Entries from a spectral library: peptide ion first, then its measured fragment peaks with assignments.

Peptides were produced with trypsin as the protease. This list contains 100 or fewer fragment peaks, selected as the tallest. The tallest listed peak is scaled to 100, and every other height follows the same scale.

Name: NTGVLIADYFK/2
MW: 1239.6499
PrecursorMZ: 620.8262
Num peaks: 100
216.093 25
227.105 3
255.108 7 b3-H2O
273.118 21 b3
301.157 3
327.154 5
327.164 7
340.136 3
344.187 14
350.130 3 internal ADY
351.140 4
355.157 20 b4-NH3
372.186 27 b4
372.228 3
375.237 3
386.192 3
392.682 4
394.210 3
411.151 3
413.230 8
413.246 4
433.205 4
435.215 7
436.743 3
449.203 3
455.315 3
467.241 8
467.264 3 b5-H2O
468.237 6 b5-NH3
476.717 3
482.191 4
484.306 3
484.930 5
485.269 23 b5
490.774 4
492.816 4
494.253 6
497.302 3
503.269 4
506.216 5
511.941 6
513.286 4 y9^2+
531.330 3
544.776 4
548.303 5
550.258 3
553.300 3
554.808 4 y10-H2O^2+
557.269 6
564.309 4
568.259 3
572.266 20 y4
573.292 3
576.305 3
580.341 10 b6-H2O
581.320 4 b6-NH3
581.790 4
582.284 4
586.361 4
589.305 3
589.809 5
598.359 4 b6
599.239 3
599.353 6
610.276 17
611.824 27 precursor-H2O^2+
625.365 3
643.302 100 y5
672.842 4
675.814 3
702.335 3
731.427 4
732.379 3
733.258 4
754.400 9
756.393 85 y6
757.911 3
758.380 4
773.466 4
774.329 4
799.402 3
821.464 4
851.459 3 y7-H2O
869.470 77 y7
870.527 9
888.419 3
946.454 3
964.540 3
966.495 4
968.538 3 y8
968.571 4
969.544 3 y8 M+1
1003.512 3
1025.564 60 y9
1063.562 3
1126.622 3 y10
1136.588 4
1137.603 5
1222.637 48
1241.573 16
Assignment confidence: 0.99

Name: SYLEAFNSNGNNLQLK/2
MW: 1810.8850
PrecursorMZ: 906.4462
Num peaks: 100
223.100 3
251.097 7 b2
260.190 5 y2
274.164 3
280.096 3
296.119 3
315.172 4
343.192 3
346.176 5 b3-H2O
348.176 3
357.174 3
364.180 11 b3
388.147 3
388.256 3 y3
396.216 6
428.195 2
434.172 2
435.220 5
439.270 3
451.261 3
459.226 3
465.231 4 a4
466.229 6
468.310 3
493.224 23 b4
501.334 6 y4
518.264 20
527.213 3
527.259 12
528.251 2
531.213 3
545.271 7
546.251 12 b5-H2O
555.241 2
564.260 20 b5
584.278 3
615.381 8 y5
625.309 4
631.345 12
643.286 3
644.812 5
652.321 6
656.333 3
660.840 5
665.324 3
666.308 4
683.331 10 a6
694.321 2
700.857 2
702.322 3
704.323 2
711.328 21 b6
712.043 3
713.359 2
717.352 2
722.337 3
723.389 3
724.853 10 y13^2+
744.433 11
763.876 4
766.881 5
772.876 6 y14-NH3^2+
781.403 13 y14^2+
786.442 15 y7
805.356 2
807.366 4 b7-H2O
843.498 3
845.848 2
852.449 2
871.352 3
880.415 3
884.950 4
885.922 4
897.994 3
898.022 2
898.735 3
900.483 8 y8
900.887 4
902.493 3
908.892 28
948.767 3
987.515 14 y9
1003.461 3
1011.436 3
1051.499 2
1069.500 3
1085.533 3
1101.562 10 y10
1137.572 3
1249.632 2
1269.665 6
1500.734 3
1500.750 13
1562.788 16
1571.768 12
1775.854 10
1793.922 25
1794.857 57
1811.888 100 precursor
1812.812 13
Assignment confidence: 0.99

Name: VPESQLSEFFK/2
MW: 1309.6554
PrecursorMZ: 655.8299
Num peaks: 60
227.096 1
294.178 7 y2
312.148 1
315.076 1
326.163 3
336.117 2
389.213 2
399.199 2
413.223 2
419.264 1
423.240 2
429.245 1
441.245 4 y3
441.263 2
442.189 1 internal PESQ
452.164 2
477.226 2 internal LSEF
487.241 1
498.452 1
499.174 1
512.755 2
523.253 1
527.239 1
541.253 1 b5
542.267 2
555.276 4
570.305 3
571.214 1
573.273 2
576.751 3
591.238 1
607.314 1
613.282 2
622.312 1
643.306 2
644.158 1
646.300 1
647.272 1
659.329 2
673.298 1
684.308 1
688.270 1
760.344 1
768.412 1
770.383 1
770.404 7 y6
774.400 1
812.524 1
823.390 1
840.444 2
870.346 1
969.469 1
985.488 9 y8
1073.469 1
1074.492 2
1079.064 1
1114.526 4 y9
1193.565 15 y10-H2O
1211.582 100 y10
1310.654 88 precursor
Assignment confidence: 0.99

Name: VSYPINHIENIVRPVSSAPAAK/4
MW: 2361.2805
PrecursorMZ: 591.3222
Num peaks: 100
223.103 3
312.134 1
325.187 6 internal PIN
332.154 3 b3-H2O
343.139 2
348.147 3
358.134 2
365.188 3 internal INH
386.233 4 y4
386.247 2
393.185 1
409.707 4
414.204 1
419.227 2
457.279 1 y5
462.242 5 internal PINH
467.254 1
478.272 2 internal INHI
507.280 2
516.286 1
534.796 2
541.813 1 y11^2+
542.317 2 y11^2+ M+1
544.800 4 y20^4+
563.262 2
563.647 3 y16^3+
564.317 3
566.303 1
575.327 1 internal PINHI
585.325 1
587.978 1
594.839 1
595.982 3
597.657 2
598.335 2
598.355 1 y12^2+
602.312 2
605.979 1
623.329 1
632.293 1
633.689 1
634.008 2
639.358 3 y18^3+
640.021 2
652.355 2
655.875 3
659.537 1
660.366 2
666.031 4
671.687 3
677.904 1
698.404 1
716.379 3
725.416 1
749.071 2
750.407 1
757.920 2
758.411 2
767.428 2 y15-H2O^2+
770.417 3
776.894 1
779.424 2
781.438 2
800.453 2
827.456 7 y9
844.972 8 y16^2+
847.435 1
850.991 1
873.964 1
884.997 1
887.468 1
893.483 3 y17-NH3^2+
895.459 1
896.475 3
908.518 1
930.490 3
934.512 1
940.000 2
960.041 3
988.016 2
1007.064 5 y19^2+
1009.546 1
1346.716 6
1406.771 1
1438.790 12 y14
1551.872 13 y15
1585.842 3
1609.867 4
1627.883 6
1720.921 4
1795.971 6
1802.974 30 y17
1884.024 3
1916.075 4 y18
2013.111 100
2013.120 9 y19
2159.144 6
2159.170 10 y20-NH3
2176.172 18 y20
2263.198 15 y21
Assignment confidence: 0.99

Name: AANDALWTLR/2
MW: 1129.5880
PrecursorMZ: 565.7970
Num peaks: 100
212.113 4
214.147 3
239.059 3
243.076 5
243.617 3
260.189 3
267.110 3
284.108 2
292.137 3
300.167 3 internal LW
301.108 14
304.157 4
312.174 3
329.132 3
333.162 4
336.117 3
341.213 2
355.118 5 b4-NH3
355.170 3
357.186 2
362.092 2
372.147 12 b4
380.151 5
389.247 26 y3
398.159 3
399.142 3
400.156 2
401.209 3
413.198 4
415.185 2
416.232 3
418.191 4
420.219 3
426.156 10 b5-NH3
427.234 3
437.243 3
442.262 3
444.180 5
465.224 5
468.722 3
480.282 3
486.250 6 y8-NH3^2+
493.232 5
493.707 3
494.751 5
507.699 2
511.250 5
514.279 7
521.239 2
524.806 3
528.276 3
530.282 3 y9^2+
530.720 4
535.273 3
537.740 3
539.245 4 b6-NH3
541.193 2
542.256 2
547.811 3
548.277 5
556.796 3 precursor-H2O^2+
556.878 4
557.311 2 y4-H2O
560.299 4
575.325 100 y4
576.346 4
590.768 3
608.275 2
612.850 4
653.368 2
654.288 3
665.356 19
666.381 4
682.879 3
688.407 73 y5
690.880 2
696.374 3
715.422 3
743.341 3
749.460 2
759.445 52 y6
780.384 30
799.366 3
810.298 2
868.427 4
874.474 25 y7
874.495 9
885.455 2
890.432 6
894.384 6
911.426 28
927.470 2
944.548 3
988.513 14 y8
988.554 3
1059.574 2
1113.556 10
1113.580 8
1114.586 9
1130.550 9
Assignment confidence: 0.99